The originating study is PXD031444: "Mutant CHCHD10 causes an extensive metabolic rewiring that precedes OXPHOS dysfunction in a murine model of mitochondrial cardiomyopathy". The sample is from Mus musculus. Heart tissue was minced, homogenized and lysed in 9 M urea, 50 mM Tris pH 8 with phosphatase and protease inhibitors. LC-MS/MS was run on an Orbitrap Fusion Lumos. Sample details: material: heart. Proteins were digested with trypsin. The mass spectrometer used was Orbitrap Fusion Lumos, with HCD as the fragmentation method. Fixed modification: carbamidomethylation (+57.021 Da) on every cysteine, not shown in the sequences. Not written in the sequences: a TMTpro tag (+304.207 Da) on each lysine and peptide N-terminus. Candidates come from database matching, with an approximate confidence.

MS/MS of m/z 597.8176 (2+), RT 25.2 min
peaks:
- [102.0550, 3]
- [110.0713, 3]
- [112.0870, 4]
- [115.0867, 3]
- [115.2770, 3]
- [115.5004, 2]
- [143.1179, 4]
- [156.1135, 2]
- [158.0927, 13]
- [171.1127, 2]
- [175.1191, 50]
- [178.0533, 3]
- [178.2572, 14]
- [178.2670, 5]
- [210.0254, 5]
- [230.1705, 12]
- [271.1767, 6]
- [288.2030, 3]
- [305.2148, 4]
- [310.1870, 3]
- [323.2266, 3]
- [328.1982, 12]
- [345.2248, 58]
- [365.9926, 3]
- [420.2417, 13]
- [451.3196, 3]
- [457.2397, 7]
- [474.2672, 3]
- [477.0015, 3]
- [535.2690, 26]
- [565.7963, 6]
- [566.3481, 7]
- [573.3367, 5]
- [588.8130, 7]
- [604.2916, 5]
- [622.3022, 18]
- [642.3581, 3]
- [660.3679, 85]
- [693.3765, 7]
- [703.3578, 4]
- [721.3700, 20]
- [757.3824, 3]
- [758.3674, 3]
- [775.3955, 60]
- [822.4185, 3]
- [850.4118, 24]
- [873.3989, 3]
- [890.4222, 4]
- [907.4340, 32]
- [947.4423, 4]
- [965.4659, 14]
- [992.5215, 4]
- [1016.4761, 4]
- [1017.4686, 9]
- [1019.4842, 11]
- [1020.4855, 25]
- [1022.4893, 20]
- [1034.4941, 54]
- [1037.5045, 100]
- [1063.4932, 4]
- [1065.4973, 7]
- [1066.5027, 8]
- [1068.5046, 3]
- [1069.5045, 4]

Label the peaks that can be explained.
175.12  y1 +R
288.20  y2 +L
345.22  y3 +G
474.27  y4 +E
573.34  y5 +V
660.37  y6 +S
775.40  y7 +D
420.24  b1 +D
535.27  b2 +D
622.30  b3 +S
721.37  b4 +V
850.41  b5 +E
907.43  b6 +G
158.09  y1-NH3
271.18  y2-NH3
328.20  y3-NH3
457.24  y4-NH3
642.36  y6-H2O
757.38  y7-H2O
758.37  y7-NH3
604.29  b3-H2O
703.36  b4-H2O
693.38  a4
822.42  a5
588.81  precursor-H2O^2
143.12  GL-CO internal
171.11  GL internal
102.06  immonium E
112.09  immonium R-NH3
305.21  whole tag

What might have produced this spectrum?
DDSVEGLR, high

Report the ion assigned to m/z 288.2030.
m/z 288.2030 is assigned as y2, that is, the last 2 residues (LR), charge 1+.

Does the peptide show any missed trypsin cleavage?
Zero missed sites.

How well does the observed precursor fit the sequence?
With a calculated m/z of 597.8179, the error comes to -0.5 ppm.